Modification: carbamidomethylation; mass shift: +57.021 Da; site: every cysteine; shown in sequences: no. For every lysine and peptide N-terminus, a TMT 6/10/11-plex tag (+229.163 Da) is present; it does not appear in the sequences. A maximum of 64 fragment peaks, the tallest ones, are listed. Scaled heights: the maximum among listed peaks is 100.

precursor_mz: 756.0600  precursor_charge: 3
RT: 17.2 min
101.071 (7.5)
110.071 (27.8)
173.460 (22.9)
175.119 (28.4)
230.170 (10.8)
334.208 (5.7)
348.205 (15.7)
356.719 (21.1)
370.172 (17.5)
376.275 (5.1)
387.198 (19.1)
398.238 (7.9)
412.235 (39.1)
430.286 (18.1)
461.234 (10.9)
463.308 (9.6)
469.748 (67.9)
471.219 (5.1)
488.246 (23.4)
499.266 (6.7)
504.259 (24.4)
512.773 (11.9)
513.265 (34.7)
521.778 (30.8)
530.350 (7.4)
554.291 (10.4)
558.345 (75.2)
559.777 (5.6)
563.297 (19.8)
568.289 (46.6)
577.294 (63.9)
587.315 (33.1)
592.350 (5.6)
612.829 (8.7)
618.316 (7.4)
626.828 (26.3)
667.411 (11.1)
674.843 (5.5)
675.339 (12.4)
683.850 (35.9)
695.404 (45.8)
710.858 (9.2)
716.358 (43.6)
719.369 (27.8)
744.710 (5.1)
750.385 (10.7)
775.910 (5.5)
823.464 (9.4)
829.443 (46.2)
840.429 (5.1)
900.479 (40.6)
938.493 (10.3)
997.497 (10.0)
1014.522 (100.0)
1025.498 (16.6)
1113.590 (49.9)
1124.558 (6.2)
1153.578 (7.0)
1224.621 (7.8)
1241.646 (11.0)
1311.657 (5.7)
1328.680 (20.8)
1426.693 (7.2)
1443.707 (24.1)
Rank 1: TVQHQDSQVNALEVTPDR
Posterior probability: 0.99
Alternatives: none
PTMs: only the fixed ones; Monoisotopic mass: 2265.1552 Da; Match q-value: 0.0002; Protein: Target of rapamycin complex subunit LST8 (MLST8, Q9BVC4); Observed mass: 2265.158 Da; Residues whose order the peaks leave open: T1-V2, P16-D17
Peak identities: {"175.119": "y1", "387.198": "y3", "488.246": "y4", "587.315": "y5", "716.358": "y6", "829.443": "y7", "900.479": "y8", "1014.522": "y9", "1113.590": "y10", "1241.646": "y11", "1328.680": "y12", "1443.707": "y13", "430.286": "b2", "558.345": "b3", "695.404": "b4", "348.205": "b4(2+)", "823.464": "b5", "412.235": "b5(2+)", "938.493": "b6", "469.748": "b6(2+)", "513.265": "b7(2+)", "1153.578": "b8", "577.294": "b8(2+)", "626.828": "b9(2+)", "683.850": "b10(2+)", "719.369": "b11(2+)", "775.910": "b12(2+)", "840.429": "b13(2+)", "370.172": "y3-NH3", "471.219": "y4-NH3", "997.497": "y9-NH3", "1224.621": "y11-NH3", "1311.657": "y12-NH3", "1426.693": "y13-NH3", "461.234": "b6-NH3(2+)", "504.259": "b7-H2O(2+)", "568.289": "b8-H2O(2+)", "618.316": "b9-NH3(2+)", "674.843": "b10-H2O(2+)", "675.339": "b10-NH3(2+)", "710.858": "b11-NH3(2+)", "530.350": "a3", "667.411": "a4", "750.385": "precursor-NH3(3+)", "398.238": "VNAL internal", "101.071": "imm. Q", "110.071": "imm. H", "230.170": "tag ion"}

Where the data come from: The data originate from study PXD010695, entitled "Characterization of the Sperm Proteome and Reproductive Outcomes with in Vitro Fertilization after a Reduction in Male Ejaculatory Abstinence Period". Sampled organism(s): Homo sapiens. Sample conditions: material: sperm from semen; clinical group: normal. Digested with trypsin. Precursors were fragmented using HCD; instrument: Orbitrap Fusion.